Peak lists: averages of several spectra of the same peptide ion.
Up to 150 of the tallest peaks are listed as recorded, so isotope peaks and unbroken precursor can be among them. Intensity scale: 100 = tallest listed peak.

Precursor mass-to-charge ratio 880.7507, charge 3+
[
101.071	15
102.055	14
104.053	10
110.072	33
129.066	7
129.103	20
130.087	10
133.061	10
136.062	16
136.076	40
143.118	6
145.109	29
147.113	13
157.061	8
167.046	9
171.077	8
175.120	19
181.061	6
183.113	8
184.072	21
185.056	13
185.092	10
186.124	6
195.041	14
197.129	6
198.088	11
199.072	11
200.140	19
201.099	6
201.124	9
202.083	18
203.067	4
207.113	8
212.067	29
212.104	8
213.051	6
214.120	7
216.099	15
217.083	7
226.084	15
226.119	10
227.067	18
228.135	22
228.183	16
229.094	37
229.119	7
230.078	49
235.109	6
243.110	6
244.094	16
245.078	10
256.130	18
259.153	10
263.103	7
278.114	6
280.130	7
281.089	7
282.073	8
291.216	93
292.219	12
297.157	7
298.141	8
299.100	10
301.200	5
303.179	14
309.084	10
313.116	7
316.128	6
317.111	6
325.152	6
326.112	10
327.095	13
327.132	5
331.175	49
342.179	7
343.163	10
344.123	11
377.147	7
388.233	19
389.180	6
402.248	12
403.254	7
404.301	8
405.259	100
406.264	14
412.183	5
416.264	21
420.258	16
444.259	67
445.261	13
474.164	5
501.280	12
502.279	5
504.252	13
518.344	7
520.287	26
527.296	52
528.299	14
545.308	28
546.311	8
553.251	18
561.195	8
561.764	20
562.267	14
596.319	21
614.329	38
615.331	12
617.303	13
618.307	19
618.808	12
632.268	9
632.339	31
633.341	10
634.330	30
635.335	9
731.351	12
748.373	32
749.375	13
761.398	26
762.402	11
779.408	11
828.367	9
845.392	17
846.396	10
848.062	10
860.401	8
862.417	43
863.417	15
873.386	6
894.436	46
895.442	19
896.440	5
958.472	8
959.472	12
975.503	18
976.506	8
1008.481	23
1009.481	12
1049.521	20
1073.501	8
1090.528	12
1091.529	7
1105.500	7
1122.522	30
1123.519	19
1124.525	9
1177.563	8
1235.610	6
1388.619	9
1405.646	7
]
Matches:
* (+144.10)-GEITSFDNNINNSDLNNNDNK(+144.10): 0.99
Formula: C102[13C]6H170N32[15N]2O43
Theoretical neutral mass: 2639.2303 Da
Peaks accounted for: 291.22 y(1), 405.26 y(2), 520.29 y(3), 634.33 y(4), 748.37 y(5), 862.42 y(6), 975.50 y(7), 1090.53 y(8), 1177.56 y(9), 1405.65 y(11), 331.18 b(2), 444.26 b(3), 545.31 b(4), 632.34 b(5), 779.41 b(6), 894.44 b(7), 1008.48 b(8), 1122.52 b(9), 1235.61 b(10), 388.23 y(2)-NH3, 502.28 y(3)-H2O, 617.30 y(4)-NH3, 731.35 y(5)-NH3, 845.39 y(6)-NH3, 958.47 y(7)-NH3, 1073.50 y(8)-NH3, 1388.62 y(11)-NH3, 527.30 b(4)-H2O, 614.33 b(5)-H2O, 761.40 b(6)-H2O, 1105.50 b(9)-NH3, 303.18 a(2), 416.26 a(3), 184.07 internal-NS-H2O, 185.06 internal-SD-H2O, 200.14 internal-NI-CO, 201.10 internal-NN-CO, 201.12 internal-DL-CO, 202.08 internal-NS, 203.07 internal-SD, 207.11 internal-SF-CO, 228.14 internal-NI, 229.09 internal-NN, 229.12 internal-DL, 230.08 internal-DN, 235.11 internal-SF, 263.10 internal-FD, 299.10 internal-NSD-H2O, 316.13 internal-NNS, 317.11 internal-NSD, 342.18 internal-NNI, 343.16 internal-DLN, 344.12 internal-DNN, 377.15 internal-FDN, 102.06 Imm-E, 145.11 intact tag, 292.22 y(1) iso1, 406.26 y(2) iso1, 445.26 b(3) iso1, 528.30 b(4)-H2O iso1, 546.31 b(4) iso1, 615.33 b(5)-H2O iso1, 633.34 b(5) iso1, 635.34 y(4) iso1, 749.38 y(5) iso1, 762.40 b(6)-H2O iso1, 846.40 y(6)-NH3 iso1, 863.42 y(6) iso1, 895.44 b(7) iso1, 896.44 b(7) iso2, 976.51 y(7) iso1, 1009.48 b(8) iso1, 1091.53 y(8) iso1, 1123.52 b(9) iso1, 1124.53 b(9) iso2

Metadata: Derived from Plasmodium falciparum. The method of fragmentation was HCD.